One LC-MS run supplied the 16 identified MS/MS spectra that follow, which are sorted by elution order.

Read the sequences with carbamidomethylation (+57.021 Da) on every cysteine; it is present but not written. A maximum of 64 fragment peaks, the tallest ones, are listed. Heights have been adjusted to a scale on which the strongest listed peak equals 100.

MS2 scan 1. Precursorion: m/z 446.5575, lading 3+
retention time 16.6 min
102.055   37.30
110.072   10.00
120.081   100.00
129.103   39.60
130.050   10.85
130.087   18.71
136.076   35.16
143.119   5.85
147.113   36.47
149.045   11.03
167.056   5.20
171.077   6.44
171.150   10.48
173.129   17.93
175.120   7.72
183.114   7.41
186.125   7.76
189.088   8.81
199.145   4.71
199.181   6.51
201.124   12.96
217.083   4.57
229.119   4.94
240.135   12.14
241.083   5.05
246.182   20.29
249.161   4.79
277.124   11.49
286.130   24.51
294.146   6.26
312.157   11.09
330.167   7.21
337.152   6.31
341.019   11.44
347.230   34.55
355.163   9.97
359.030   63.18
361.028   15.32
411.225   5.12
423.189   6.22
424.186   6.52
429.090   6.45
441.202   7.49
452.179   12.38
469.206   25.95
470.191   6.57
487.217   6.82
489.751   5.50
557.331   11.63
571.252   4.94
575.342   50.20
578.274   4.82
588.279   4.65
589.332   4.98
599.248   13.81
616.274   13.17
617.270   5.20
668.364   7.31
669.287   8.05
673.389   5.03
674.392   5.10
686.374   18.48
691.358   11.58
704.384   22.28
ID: EKDNFEEVTVK - very high, 99%
Calculated monoisotopic mass: 1336.6511 Da
Backbone bonds with an ion: 6 of 10
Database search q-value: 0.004
Matched peaks: a1+ 102.055, imm F 120.081, y1-H2O+ 129.103, y1-NH3+ 130.087, y1+ 147.113, int(VT-CO) 173.129, int(VT-H2O) 183.114, int(VT) 201.124, int(EV) 229.119, b2-H2O+ 240.135, y2+ 246.182, int(EVT-H2O) 312.157, int(EVT) 330.167, y3+ 347.230, b3-H2O+ 355.163, b4-H2O+ 469.206, b4-NH3+ 470.191, b4+ 487.217, y5-H2O+ 557.331, y5+ 575.342, b5-H2O+ 616.274, y6-H2O+ 686.374, y6+ 704.384

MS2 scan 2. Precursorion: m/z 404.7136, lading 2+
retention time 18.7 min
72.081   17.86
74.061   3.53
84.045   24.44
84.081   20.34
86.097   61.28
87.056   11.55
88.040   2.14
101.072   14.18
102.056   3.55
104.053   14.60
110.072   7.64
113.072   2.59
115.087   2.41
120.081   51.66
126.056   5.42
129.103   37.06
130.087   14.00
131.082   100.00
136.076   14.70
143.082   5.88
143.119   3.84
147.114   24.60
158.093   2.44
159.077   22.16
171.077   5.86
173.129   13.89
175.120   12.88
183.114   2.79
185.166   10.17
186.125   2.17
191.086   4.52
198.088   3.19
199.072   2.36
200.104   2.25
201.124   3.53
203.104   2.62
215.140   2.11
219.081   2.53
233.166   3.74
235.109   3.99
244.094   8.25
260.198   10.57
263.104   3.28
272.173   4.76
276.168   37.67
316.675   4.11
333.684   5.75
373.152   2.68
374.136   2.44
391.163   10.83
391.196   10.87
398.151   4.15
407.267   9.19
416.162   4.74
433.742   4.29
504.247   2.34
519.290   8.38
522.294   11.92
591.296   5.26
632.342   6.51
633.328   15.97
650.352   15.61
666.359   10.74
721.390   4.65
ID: SAQDFLK - very high, 99%
Calculated monoisotopic mass: 807.4127 Da
Backbone bonds with an ion: 6 of 6
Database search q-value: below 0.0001
Matched peaks: imm Q-NH3 84.045, imm K-NH3 84.081, imm L/I 86.097, imm D 88.040, imm Q 101.072, imm F 120.081, y1-H2O+ 129.103, y1-NH3+ 130.087, a2+ 131.082, y1+ 147.114, b2+ 159.077, int(AQ) 200.104, int(DF-CO) 235.109, int(QD) 244.094, y2+ 260.198, int(DF) 263.104, y5-H2O++ 316.675, int(QDF) 391.163, y3+ 407.267, int(QDFL) 504.247, y4+ 522.294, y5-H2O+ 632.342, y5-NH3+ 633.328, y5+ 650.352, y6+ 721.390

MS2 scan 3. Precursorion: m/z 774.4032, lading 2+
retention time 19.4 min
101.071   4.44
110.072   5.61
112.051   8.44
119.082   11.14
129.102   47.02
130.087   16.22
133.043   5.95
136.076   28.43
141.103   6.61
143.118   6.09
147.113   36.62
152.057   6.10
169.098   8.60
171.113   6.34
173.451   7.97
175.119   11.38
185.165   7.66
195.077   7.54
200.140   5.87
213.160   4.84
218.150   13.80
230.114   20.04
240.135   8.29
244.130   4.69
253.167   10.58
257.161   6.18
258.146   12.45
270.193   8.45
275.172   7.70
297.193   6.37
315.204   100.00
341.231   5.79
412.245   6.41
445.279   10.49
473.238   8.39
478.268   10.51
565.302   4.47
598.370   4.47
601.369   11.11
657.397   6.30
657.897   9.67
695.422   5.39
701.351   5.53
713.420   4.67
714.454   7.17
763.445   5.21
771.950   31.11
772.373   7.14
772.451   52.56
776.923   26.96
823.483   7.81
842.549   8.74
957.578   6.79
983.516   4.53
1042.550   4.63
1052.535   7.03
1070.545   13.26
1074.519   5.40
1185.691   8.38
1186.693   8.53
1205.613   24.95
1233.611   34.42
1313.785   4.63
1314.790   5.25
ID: LRAPGSIGACSYPAK - very high, 99%
Calculated monoisotopic mass: 1546.7926 Da
Backbone bonds with an ion: 9 of 14
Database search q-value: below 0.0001
Matched peaks: y1-H2O+ 129.102, y1-NH3+ 130.087, imm C(cam) 133.043, imm Y 136.076, y1+ 147.113, y2-H2O+ 200.140, y2+ 218.150, int(GSI-H2O) 240.135, b2-NH3+ 253.167, int(GSI) 258.146, b2+ 270.193, y3-H2O+ 297.193, y3+ 315.204, b3+ 341.231, b9++ 412.245, y4+ 478.268, y5+ 565.302, b7+ 695.422, b14++ 701.351, b9+ 823.483, b10+ 983.516, a11+ 1042.550, b11-H2O+ 1052.535, b11+ 1070.545, a12+ 1205.613, b12+ 1233.611

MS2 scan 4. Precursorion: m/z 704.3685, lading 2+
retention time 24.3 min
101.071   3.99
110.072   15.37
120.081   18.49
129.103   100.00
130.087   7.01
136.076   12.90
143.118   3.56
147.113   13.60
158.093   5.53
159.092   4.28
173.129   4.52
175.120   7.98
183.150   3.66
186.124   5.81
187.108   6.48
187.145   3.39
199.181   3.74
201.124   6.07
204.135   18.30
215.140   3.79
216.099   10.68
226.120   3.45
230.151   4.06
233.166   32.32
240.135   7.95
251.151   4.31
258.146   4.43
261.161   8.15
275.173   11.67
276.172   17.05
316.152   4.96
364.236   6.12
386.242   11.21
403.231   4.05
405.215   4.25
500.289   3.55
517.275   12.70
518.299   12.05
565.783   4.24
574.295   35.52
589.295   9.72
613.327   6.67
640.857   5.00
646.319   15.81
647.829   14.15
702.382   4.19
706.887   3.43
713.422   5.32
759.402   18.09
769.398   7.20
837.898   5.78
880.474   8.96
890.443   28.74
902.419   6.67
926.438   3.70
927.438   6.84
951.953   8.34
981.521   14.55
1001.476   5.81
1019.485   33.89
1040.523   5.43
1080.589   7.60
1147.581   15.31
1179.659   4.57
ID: IFKEMLENQAGK - very high, 99%
Calculated monoisotopic mass: 1406.7228 Da
Backbone bonds with an ion: 11 of 11
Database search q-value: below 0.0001
Matched peaks: imm Q 101.071, imm F 120.081, y1-H2O+ 129.103, y1-NH3+ 130.087, y1+ 147.113, y2-H2O+ 186.124, y2-NH3+ 187.108, y2+ 204.135, a2+ 233.166, y3-NH3+ 258.146, b2+ 261.161, y3+ 275.173, int(FK) 276.172, y4+ 403.231, int(FKE) 405.215, b4-H2O+ 500.289, y5+ 517.275, b4+ 518.299, y10-NH3++ 565.783, y10++ 574.295, y6+ 646.319, y11++ 647.829, y7+ 759.402, y8+ 890.443, y9-H2O+ 1001.476, y9+ 1019.485, y10+ 1147.581

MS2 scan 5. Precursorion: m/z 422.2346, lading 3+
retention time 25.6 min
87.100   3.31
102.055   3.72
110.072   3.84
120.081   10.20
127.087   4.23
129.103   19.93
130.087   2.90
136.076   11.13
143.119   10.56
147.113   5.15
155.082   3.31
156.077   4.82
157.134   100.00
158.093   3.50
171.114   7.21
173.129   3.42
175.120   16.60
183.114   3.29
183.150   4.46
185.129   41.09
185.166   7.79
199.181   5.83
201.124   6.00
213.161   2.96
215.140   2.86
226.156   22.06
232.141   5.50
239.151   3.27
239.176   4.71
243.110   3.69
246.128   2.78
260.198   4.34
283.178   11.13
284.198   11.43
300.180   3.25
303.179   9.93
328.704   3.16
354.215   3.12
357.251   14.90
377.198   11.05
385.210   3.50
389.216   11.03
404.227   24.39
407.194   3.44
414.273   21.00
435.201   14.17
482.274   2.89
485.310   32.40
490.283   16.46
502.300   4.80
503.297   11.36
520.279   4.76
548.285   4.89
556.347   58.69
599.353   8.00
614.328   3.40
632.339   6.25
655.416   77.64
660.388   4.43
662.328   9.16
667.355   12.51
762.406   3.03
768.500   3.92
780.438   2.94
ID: YKDILEVTAGR - high, 90%
Calculated monoisotopic mass: 1263.6823 Da
Backbone bonds with an ion: 8 of 10
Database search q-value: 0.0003
Matched peaks: imm E 102.055, imm Y 136.076, y1-NH3+ 158.093, y1+ 175.120, y2+ 232.141, y3+ 303.179, y4+ 404.227, b3+ 407.194, y5+ 503.297, b4+ 520.279, y6-H2O+ 614.328, y6+ 632.339, b6+ 762.406

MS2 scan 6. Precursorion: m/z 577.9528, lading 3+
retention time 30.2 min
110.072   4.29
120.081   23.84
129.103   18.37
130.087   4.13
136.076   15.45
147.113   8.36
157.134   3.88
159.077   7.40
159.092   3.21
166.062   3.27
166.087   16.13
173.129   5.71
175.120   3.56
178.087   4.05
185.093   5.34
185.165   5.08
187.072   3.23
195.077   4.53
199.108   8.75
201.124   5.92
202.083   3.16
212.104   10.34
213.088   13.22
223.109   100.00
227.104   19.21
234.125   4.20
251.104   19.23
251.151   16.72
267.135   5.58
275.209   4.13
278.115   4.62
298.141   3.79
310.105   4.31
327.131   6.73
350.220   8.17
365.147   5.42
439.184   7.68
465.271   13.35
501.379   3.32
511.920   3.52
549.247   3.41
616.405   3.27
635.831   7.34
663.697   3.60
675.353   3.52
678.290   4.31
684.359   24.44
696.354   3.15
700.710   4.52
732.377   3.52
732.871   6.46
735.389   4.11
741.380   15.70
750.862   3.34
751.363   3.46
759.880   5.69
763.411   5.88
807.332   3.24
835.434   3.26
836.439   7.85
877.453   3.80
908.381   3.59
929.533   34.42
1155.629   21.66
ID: SYNPDPEPTDDLLKK - very high, 99%
Calculated monoisotopic mass: 1730.8363 Da
Backbone bonds with an ion: 9 of 14
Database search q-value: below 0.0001
Matched peaks: y1-H2O+ 129.103, y1-NH3+ 130.087, imm Y 136.076, y1+ 147.113, int(PD-CO) 185.093, int(PT) 199.108, int(NP) 212.104, int(PD) 213.088, a2+ 223.109, int(PE) 227.104, b2+ 251.104, y2+ 275.209, int(YN) 278.115, int(NPD) 327.131, b3+ 365.147, int(PDPE) 439.184, y8++ 465.271, y4+ 501.379, y5+ 616.405, y11++ 635.831, y12-H2O++ 675.353, y12++ 684.359, y13-H2O++ 732.377, y13-NH3++ 732.871, y13++ 741.380, y8+ 929.533, y10+ 1155.629

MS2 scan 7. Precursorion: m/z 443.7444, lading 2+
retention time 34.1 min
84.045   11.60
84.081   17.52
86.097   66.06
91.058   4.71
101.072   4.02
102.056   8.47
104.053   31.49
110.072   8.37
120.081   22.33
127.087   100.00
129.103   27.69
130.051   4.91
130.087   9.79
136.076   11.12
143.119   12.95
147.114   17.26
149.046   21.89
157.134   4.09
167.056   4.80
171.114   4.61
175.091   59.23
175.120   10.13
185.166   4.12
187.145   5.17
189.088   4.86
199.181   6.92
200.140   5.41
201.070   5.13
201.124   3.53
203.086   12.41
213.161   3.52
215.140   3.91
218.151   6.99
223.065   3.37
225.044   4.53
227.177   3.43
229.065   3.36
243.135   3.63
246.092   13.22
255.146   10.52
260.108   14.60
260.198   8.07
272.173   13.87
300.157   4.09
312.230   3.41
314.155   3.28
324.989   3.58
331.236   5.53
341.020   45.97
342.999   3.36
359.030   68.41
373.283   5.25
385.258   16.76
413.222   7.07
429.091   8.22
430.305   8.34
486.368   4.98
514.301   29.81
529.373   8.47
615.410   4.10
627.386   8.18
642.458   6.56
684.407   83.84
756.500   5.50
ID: AMGLEIPR - very high, 99%
Calculated monoisotopic mass: 885.4742 Da
Backbone bonds with an ion: 6 of 7
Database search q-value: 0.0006
Matched peaks: imm E-H2O 84.045, imm L/I 86.097, imm E 102.056, imm M 104.053, a2+ 175.091, y1+ 175.120, b2+ 203.086, y2-NH3+ 255.146, b3+ 260.108, y2+ 272.173, int(GLE) 300.157, y3+ 385.258, y4+ 514.301, y5+ 627.386, y6+ 684.407
Probably co-isolated: MNIVVLAK, 2+, precursor 444.27. Ions: y1+ 147.114, y2+ 218.151, b2+ 246.092, y3+ 331.236, y4+ 430.305, y5+ 529.373, y6+ 642.458, y7+ 756.500

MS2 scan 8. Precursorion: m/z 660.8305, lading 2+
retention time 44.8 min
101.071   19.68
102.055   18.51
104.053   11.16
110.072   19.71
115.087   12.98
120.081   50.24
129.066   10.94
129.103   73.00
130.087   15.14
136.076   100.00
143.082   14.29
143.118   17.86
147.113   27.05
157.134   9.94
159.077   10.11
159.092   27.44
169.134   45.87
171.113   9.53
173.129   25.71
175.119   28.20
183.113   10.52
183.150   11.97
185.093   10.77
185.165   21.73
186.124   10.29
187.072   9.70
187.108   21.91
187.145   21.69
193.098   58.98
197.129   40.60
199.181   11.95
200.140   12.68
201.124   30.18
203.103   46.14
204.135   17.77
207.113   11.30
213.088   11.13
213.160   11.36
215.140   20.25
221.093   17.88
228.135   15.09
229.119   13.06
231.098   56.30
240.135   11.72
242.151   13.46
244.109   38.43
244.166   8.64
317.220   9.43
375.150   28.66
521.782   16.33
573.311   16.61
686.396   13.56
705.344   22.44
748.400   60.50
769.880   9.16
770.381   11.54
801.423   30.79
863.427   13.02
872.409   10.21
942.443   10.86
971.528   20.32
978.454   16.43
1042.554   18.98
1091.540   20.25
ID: GYEGIDINLNGR - very high, 99%
Calculated monoisotopic mass: 1319.6470 Da
Backbone bonds with an ion: 6 of 11
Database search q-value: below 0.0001
Matched peaks: imm E 102.055, imm Y 136.076, y1+ 175.119, a2+ 193.098, b2+ 221.093, y5+ 573.311, y6+ 686.396, y7+ 801.423, y9+ 971.528

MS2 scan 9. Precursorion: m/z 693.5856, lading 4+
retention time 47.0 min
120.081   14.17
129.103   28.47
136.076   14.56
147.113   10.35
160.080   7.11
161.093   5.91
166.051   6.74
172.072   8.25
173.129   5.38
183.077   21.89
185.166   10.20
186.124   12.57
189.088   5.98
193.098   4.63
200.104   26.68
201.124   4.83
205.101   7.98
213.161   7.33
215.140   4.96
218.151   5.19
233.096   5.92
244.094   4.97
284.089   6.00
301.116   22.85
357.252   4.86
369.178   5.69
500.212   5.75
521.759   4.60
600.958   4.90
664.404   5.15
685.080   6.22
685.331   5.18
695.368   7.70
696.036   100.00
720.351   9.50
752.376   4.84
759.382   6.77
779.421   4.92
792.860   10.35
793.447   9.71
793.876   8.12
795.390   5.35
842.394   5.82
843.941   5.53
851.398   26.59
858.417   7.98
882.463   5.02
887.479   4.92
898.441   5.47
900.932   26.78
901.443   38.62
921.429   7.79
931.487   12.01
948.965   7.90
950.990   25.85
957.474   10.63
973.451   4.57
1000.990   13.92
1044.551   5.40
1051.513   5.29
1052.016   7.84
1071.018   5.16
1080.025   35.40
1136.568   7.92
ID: AQGNEIGTSLVDDSKVDYCKEMIAK - very high, 99%
Calculated monoisotopic mass: 2770.3153 Da
Backbone bonds with an ion: 11 of 24
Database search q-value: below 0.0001
Matched peaks: y1-H2O+ 129.103, imm Y 136.076, y1+ 147.113, b2-NH3+ 183.077, b2+ 200.104, y2-NH3+ 201.124, y2+ 218.151, int(GNE) 301.116, b5+ 500.212, y8++ 521.759, y15+++ 600.958, y19+++ 720.351, y14-H2O++ 842.394, y14++ 851.398, y15++ 900.932, y16-NH3++ 948.965, y16++ 957.474, y17++ 1000.990, y18++ 1051.513, y18++ isotope 1052.016, y19-H2O++ 1071.018, y19++ 1080.025, y20++ 1136.568

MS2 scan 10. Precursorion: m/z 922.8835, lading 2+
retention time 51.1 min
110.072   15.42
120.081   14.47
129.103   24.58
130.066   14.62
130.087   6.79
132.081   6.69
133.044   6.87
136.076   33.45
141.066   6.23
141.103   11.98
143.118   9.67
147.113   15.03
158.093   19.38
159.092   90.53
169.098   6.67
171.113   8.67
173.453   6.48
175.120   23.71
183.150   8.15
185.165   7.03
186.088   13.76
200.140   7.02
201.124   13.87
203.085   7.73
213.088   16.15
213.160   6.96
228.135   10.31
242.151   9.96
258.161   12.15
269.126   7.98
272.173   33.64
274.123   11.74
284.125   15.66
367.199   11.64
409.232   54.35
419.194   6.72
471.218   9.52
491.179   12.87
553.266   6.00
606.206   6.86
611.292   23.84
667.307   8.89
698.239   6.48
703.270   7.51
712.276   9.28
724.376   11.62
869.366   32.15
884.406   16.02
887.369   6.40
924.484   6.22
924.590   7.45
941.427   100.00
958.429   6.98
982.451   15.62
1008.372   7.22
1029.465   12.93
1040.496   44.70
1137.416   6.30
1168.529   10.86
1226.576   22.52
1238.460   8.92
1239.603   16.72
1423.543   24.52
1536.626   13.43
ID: APDYDDWISDNGEGYK - very high, 99%
Calculated monoisotopic mass: 1843.7537 Da
Backbone bonds with an ion: 10 of 15
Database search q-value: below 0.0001
Matched peaks: y1-H2O+ 129.103, y1-NH3+ 130.087, imm Y 136.076, a2+ 141.103, y1+ 147.113, imm W 159.092, b2+ 169.098, b3+ 284.125, y3+ 367.199, int(PDYD) 491.179, y5+ 553.266, int(PDYDD) 606.206, y6+ 667.307, y8+ 869.366, y15++ 887.369, y9+ 982.451, y10+ 1168.529

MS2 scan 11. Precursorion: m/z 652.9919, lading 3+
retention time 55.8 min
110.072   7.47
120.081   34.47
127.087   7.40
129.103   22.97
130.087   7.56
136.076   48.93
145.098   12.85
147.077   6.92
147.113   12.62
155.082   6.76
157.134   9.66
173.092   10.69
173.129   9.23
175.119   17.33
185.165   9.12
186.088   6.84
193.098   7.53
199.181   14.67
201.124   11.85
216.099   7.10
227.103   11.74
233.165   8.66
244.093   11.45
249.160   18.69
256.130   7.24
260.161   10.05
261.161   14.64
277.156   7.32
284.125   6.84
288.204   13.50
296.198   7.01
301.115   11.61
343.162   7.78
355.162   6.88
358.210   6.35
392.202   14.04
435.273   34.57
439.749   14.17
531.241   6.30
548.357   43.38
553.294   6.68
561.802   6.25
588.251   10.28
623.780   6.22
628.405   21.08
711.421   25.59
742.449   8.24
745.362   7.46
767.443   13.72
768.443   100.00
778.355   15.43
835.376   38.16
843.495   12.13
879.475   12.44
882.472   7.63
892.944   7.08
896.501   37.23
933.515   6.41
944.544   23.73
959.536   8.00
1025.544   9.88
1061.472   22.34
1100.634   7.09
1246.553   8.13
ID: ATTFHGYGPEQGYLFLR - very high, 99%
Calculated monoisotopic mass: 1955.9530 Da
Backbone bonds with an ion: 11 of 16
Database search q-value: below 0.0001
Matched peaks: imm H 110.072, imm F 120.081, imm Y 136.076, a2+ 145.098, b2-H2O+ 155.082, b2+ 173.092, y1+ 175.119, int(QG) 186.088, int(PE) 227.103, int(LF-CO) 233.165, int(YL-CO) 249.160, b3-H2O+ 256.130, int(LF) 261.161, int(YL) 277.156, int(GPE) 284.125, y2+ 288.204, int(PEQ) 355.162, y3+ 435.273, b10++ 531.241, y4+ 548.357, y9-NH3++ 553.294, y9++ 561.802, b12++ 623.780, y5+ 711.421, y6+ 768.443, b7+ 778.355, b8+ 835.376, y7-NH3+ 879.475, y15++ 892.944, y7+ 896.501, y8+ 1025.544, b10+ 1061.472, b12+ 1246.553

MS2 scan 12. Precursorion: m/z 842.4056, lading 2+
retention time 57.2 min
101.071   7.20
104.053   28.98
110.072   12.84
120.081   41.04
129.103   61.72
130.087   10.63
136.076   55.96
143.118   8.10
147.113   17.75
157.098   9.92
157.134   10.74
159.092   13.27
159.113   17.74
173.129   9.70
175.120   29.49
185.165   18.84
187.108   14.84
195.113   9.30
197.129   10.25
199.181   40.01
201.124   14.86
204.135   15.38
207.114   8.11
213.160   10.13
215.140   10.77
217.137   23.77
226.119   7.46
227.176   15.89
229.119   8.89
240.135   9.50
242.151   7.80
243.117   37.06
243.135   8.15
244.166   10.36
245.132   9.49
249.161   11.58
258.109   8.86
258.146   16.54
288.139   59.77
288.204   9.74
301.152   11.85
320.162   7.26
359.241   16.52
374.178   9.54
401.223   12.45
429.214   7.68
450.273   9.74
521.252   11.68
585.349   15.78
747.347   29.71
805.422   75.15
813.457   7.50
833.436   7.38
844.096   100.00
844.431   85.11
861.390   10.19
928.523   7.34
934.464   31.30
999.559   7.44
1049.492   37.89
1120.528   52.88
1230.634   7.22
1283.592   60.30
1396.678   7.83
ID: GVMIYADEPAYDALR - very high, 99%
Calculated monoisotopic mass: 1682.7974 Da
Backbone bonds with an ion: 10 of 14
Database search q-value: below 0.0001
Matched peaks: imm M 104.053, a2+ 129.103, imm Y 136.076, b2+ 157.098, y1+ 175.120, int(MI-CO) 217.137, int(MI) 245.132, b3+ 288.139, y2+ 288.204, y3+ 359.241, b4+ 401.223, y7+ 805.422, b8-H2O+ 861.390, y8+ 934.464, y9+ 1049.492, y10+ 1120.528, y11+ 1283.592, y12+ 1396.678

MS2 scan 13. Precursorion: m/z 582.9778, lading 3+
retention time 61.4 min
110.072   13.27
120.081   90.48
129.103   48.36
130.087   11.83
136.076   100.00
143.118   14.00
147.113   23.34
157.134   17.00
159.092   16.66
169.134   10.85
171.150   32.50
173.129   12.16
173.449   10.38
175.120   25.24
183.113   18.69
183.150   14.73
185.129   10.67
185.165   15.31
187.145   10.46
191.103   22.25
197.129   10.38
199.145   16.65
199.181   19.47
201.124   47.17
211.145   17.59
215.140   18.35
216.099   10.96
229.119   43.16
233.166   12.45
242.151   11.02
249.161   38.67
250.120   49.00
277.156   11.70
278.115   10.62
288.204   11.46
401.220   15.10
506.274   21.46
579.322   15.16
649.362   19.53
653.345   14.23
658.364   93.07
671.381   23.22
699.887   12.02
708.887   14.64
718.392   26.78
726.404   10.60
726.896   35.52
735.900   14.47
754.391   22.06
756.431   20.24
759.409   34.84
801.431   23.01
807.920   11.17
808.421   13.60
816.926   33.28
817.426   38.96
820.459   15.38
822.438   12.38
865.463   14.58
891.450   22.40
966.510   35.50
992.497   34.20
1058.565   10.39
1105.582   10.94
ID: NYQAIVTHFGDLGALK - high, 90%
Calculated monoisotopic mass: 1745.9101 Da
Backbone bonds with an ion: 6 of 15
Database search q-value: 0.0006
Matched peaks: imm H 110.072, imm F 120.081, y1-H2O+ 129.103, y1-NH3+ 130.087, imm Y 136.076, y1+ 147.113, int(LGA) 242.151, a2+ 250.120, b2+ 278.115, y11++ 579.322, y13++ 671.381, y14-H2O++ 726.404, y14-NH3++ 726.896, y8+ 820.459, y10+ 1058.565
Probably co-isolated: IDTTPLITHTFPFSR, 3+, precursor 582.64. Ions: y1+ 175.120, b2+ 229.119, y4+ 506.274, y5+ 653.345, y6+ 754.391, y7+ 891.450, y8+ 992.497, y9+ 1105.582

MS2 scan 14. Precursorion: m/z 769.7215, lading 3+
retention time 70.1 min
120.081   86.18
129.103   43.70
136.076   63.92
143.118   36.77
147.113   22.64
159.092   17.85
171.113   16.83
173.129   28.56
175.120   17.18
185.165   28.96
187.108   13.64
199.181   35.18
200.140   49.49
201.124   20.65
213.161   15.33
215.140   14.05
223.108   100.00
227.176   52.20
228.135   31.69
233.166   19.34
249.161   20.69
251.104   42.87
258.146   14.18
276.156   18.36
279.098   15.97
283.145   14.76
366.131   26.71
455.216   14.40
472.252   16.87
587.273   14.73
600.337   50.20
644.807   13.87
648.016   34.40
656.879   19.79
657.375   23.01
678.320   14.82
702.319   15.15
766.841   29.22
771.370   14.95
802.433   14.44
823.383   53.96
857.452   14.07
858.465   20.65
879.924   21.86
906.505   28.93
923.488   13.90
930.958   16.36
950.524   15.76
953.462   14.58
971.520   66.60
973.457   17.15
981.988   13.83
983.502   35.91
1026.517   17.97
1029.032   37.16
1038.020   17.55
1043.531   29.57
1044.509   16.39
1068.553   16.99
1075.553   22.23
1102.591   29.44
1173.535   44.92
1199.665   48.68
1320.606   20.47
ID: SYDPELDSVLLGFPNKEVER - high, 90%
Calculated monoisotopic mass: 2306.1430 Da
Backbone bonds with an ion: 5 of 19
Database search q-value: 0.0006
Matched peaks: imm F 120.081, imm Y 136.076, y1+ 175.120, a2+ 223.108, b2+ 251.104, b3+ 366.131, int(DPEL) 455.216, y17+++ 648.016, y15++ 858.465, b16-NH3++ 879.924, y17++ 971.520, y18++ 1029.032, y9+ 1075.553

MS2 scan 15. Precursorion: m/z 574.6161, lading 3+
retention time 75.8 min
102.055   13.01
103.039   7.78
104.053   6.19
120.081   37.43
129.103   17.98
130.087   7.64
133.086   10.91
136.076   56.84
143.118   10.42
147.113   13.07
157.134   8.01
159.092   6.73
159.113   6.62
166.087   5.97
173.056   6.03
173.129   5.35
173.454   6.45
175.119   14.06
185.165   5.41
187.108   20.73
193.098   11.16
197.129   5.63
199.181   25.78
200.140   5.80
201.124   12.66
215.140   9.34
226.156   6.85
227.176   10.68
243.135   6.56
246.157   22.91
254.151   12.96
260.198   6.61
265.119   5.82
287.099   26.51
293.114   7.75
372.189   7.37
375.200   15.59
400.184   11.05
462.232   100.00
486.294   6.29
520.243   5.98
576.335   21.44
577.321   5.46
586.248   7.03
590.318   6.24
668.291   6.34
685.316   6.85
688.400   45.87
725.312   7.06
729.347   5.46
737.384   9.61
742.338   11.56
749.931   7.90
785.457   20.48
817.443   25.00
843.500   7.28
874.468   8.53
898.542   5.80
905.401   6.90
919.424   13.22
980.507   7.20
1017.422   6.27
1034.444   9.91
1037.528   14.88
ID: DGNIADVGYELISEAR - very high, 99%
Calculated monoisotopic mass: 1720.8268 Da
Backbone bonds with an ion: 12 of 15
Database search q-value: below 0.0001
Matched peaks: imm E 102.055, imm Y 136.076, b2+ 173.056, int(IS-CO) 173.129, y1+ 175.119, int(LI-CO) 199.181, int(IS) 201.124, int(EL-CO) 215.140, int(LI) 227.176, int(EL) 243.135, y2+ 246.157, int(YE-CO) 265.119, b3+ 287.099, int(YE) 293.114, a4+ 372.189, y3+ 375.200, b4+ 400.184, y4+ 462.232, b6+ 586.248, b7-NH3+ 668.291, b7+ 685.316, y6+ 688.400, b8-NH3+ 725.312, b8+ 742.338, y7+ 817.443, b9+ 905.401, y8+ 980.507, b10-NH3+ 1017.422, b10+ 1034.444, y9+ 1037.528

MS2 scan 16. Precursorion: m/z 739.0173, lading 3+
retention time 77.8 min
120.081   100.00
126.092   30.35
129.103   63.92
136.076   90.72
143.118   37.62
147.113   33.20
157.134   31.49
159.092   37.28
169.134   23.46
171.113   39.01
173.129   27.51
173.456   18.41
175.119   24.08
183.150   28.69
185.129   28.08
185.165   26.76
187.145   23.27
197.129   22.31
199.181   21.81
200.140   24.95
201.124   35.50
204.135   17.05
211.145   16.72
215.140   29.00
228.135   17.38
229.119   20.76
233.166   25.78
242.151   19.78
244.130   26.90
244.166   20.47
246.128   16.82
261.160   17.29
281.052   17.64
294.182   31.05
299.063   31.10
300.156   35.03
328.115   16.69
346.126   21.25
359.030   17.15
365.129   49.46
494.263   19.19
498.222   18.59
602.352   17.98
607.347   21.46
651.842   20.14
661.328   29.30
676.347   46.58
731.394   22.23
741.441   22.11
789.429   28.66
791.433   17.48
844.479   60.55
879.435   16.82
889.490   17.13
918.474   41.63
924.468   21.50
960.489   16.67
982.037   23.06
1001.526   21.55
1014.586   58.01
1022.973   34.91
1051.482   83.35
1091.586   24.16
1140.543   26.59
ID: LGGDDFDQKVTDWMIAEFK - very high, 99%
Calculated monoisotopic mass: 2214.0303 Da
Backbone bonds with an ion: 10 of 18
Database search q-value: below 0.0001
Matched peaks: imm F 120.081, y1-H2O+ 129.103, a2+ 143.118, y1+ 147.113, imm W 159.092, b2+ 171.113, a3+ 200.140, b3+ 228.135, y2+ 294.182, y4+ 494.263, y5+ 607.347, y14++ 879.435, y7+ 924.468, y17++ 1022.973, y18++ 1051.482, y9+ 1140.543

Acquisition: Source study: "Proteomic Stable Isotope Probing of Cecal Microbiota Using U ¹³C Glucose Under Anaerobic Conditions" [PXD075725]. Proteins extracted from anaerobic cultures, FASP trypsin digestion (30 kDa filters), desalted; 1 µg peptides on XSelect CSH C18 nanoLC, 90 min gradient, Orbitrap Fusion DDA, HCD MS2 at 30,000 resolution, 5 m/z isolation window. Conditions of this sample: organism: mouse cecal microbiota; treatment: 100% U-13C glucose labelling; medium: deoxygenated M9 medium with 0.3 g/L sodium thioglycolate; setting: anaerobic incubation. Proteolytic enzyme: trypsin. Mass spectrometer: Orbitrap Fusion Lumos. Fragmentation method: HCD.